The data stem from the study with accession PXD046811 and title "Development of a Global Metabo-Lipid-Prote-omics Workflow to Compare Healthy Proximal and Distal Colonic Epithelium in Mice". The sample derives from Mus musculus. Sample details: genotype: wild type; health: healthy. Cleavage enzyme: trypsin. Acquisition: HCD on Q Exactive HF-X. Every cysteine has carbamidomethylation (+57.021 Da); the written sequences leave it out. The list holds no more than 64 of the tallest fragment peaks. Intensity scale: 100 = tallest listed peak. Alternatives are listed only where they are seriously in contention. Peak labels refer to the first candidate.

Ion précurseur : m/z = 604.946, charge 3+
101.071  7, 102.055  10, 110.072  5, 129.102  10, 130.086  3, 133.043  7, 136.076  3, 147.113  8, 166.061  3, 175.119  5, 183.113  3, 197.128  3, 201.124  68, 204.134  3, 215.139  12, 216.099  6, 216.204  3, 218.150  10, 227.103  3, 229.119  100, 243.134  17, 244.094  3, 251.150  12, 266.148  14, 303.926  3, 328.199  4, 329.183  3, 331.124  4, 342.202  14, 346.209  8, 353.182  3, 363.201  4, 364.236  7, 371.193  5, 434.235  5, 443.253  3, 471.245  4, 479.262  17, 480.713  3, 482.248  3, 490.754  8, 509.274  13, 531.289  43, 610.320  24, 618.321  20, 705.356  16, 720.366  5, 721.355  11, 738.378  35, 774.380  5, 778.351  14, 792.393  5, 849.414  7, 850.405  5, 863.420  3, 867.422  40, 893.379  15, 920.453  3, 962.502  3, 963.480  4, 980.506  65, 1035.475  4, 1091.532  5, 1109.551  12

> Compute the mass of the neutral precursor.
1811.816 Da = 3 × (m/z − 1.00728).

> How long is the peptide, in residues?
Its length is 16 residues.

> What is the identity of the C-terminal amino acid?
Residue: arginine (R).

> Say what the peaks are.
- y1+ +R, 175.119
- y3+ +TS, 363.201
- y4+ +A, 434.235
- y5+ +P, 531.289
- y5++, 266.148
- y6+ +S, 618.321
- y7+ +C, 778.351
- y8+ +D, 893.379
- b2+ +IH, 251.150
- b3+ +I, 364.236
- b4+ +D, 479.262
- b6+ +PE, 705.356
- b6++, 353.182
- b7+ +S, 792.393
- b8+ +Q, 920.453
- b9+ +D, 1035.475
- b7-H2O+, 774.380
- SQD internal, 331.124
- imm(Q), 101.071
- imm(E), 102.055
- imm(H), 110.072
- imm(C(cam)), 133.043

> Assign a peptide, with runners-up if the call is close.
IHIDPESQDCSPATSR
Estimated confidence: almost certain
Further peaks fit a co-eluting peptide: VELEQTYQAK, 2+, precursor 604.81. Ions: y1+ 147.113, y2+ 218.150, b2+ 229.119, b3+ 342.202, y3+ 346.209, b4+ 471.245, y4+ 509.274, y5+ 610.320, y6+ 738.378, b7+ 863.420, y7+ 867.422, y8+ 980.506, y9+ 1109.551